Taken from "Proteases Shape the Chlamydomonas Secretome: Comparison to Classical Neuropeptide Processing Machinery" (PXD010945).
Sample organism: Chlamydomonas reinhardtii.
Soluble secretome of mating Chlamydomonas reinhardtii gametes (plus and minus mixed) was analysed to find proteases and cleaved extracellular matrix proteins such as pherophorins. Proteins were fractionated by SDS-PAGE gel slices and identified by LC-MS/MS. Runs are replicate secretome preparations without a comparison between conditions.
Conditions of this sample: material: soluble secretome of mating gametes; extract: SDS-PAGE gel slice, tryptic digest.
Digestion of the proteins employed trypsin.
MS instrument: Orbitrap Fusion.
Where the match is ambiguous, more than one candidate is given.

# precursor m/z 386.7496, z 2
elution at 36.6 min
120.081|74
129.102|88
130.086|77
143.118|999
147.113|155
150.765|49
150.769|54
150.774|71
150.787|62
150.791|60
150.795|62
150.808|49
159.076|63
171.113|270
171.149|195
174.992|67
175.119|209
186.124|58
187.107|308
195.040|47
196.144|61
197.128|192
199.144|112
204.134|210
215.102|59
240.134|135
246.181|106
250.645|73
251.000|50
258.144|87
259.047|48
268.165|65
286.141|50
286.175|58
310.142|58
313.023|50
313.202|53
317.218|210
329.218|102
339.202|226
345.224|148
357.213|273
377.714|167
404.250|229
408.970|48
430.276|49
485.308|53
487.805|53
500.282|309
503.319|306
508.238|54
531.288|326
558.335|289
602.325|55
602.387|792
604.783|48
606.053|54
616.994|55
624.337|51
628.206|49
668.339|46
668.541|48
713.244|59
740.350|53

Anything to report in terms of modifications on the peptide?
The answer is no.

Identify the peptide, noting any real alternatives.
AVVVSAVK (prob. 99%)

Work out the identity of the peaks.
147.11 y1 +K | 246.18 y2 +V | 317.22 y3 +A | 404.25 y4 +S | 503.32 y5 +V | 602.39 y6 +V | 171.11 b2 +AV | 129.10 y1-H2O | 130.09 y1-NH3 | 485.31 y5-H2O | 143.12 a2 | 240.13 internal-VSA-H2O | 258.14 internal-VSA | 268.17 internal-VVS-H2O | 286.18 internal-VVS | 357.21 internal-VVSA

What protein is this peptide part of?
TATA-binding protein interacting (TIP20) domain-containing protein (CHLRE_03g177053v5, A0A2K3DXH4), residues 1092 to 1099.

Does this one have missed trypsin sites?
The peptide contains none.

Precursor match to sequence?
Error in ppm: -1.0 (calculated m/z 386.7500).

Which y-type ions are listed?
y1, y2, y3, y4, y5 and y6.